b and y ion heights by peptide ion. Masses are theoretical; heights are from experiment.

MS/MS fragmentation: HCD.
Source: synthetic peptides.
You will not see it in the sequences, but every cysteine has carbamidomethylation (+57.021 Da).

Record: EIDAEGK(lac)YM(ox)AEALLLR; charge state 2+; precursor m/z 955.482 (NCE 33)
175.119 63 y1
243.134 25 b2
288.203 36 y2
358.161 43 b3
401.287 62 y3
429.198 12 b4
514.371 24 y4
585.408 61 y5
714.451 33 y6
785.488 59 y7
932.523 57 y8
1095.587 100 y9
1295.703 16 y10
1352.724 88 y11
1481.767 36 y12
1667.831 15 y14

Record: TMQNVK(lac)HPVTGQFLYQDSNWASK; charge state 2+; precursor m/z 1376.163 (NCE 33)
147.113 25 y1
234.145 77 y2
305.182 55 y3
361.154 38 b3
475.197 61 b4
491.261 30 y4
574.265 78 b5
605.304 21 y5
692.336 67 y6
770.882 31 b13++
774.381 37 b6
807.363 27 y7
911.440 100 b7
935.422 32 y8
1098.485 40 y9

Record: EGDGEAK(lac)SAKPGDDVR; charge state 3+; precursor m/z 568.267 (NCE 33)
175.119 9 y1
187.071 17 b2
195.111 1 y3++
274.187 83 y2
302.098 10 b3
329.661 13 y6++
359.120 1 b4
380.161 1 b7++
389.214 8 y3
393.709 7 y7++
429.227 2 y8++
472.743 22 y9++
488.162 1 b5
504.241 1 y4
559.199 1 b6
561.263 7 y5
572.801 28 y10++
608.320 44 y11++
658.315 100 y6
672.841 8 y12++
701.352 16 y13++
758.866 7 y14++
786.410 10 y7
787.376 6 y15++
857.448 10 y8
944.480 23 y9
1144.596 2 y10
1215.633 1 y11

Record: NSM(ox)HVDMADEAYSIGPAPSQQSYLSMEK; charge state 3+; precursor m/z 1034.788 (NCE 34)
494.228 41 y4
509.192 27 b9++
649.308 88 y11++
684.827 30 y12++
770.375 27 y6
902.349 27 b8
1217.456 42 b11
1297.609 100 y11
1465.699 46 y13